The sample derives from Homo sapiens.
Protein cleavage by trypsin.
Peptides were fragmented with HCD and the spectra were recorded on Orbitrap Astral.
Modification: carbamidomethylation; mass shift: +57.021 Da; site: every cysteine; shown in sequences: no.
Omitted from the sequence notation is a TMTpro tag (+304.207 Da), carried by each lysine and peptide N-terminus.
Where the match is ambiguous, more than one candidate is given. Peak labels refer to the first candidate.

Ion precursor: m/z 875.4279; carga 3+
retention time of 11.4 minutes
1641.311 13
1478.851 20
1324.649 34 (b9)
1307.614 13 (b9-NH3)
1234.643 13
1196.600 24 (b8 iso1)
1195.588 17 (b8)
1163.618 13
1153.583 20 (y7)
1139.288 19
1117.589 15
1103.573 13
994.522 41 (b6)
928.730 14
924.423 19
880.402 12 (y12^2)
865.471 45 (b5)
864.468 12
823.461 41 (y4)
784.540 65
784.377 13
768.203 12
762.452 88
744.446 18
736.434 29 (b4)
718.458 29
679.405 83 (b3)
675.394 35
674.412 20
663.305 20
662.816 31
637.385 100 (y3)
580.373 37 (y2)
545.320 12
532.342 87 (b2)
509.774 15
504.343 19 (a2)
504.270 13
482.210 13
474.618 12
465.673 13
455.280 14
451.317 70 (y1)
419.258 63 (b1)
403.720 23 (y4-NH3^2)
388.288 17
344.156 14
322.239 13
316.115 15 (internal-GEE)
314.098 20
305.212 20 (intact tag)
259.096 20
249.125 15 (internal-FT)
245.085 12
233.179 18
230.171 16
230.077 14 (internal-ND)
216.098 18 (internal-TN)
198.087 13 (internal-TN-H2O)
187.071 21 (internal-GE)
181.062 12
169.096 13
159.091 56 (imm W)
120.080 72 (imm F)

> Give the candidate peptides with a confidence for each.
NIFGEESNEFTNDWGEK
Confidence in the match: 0.99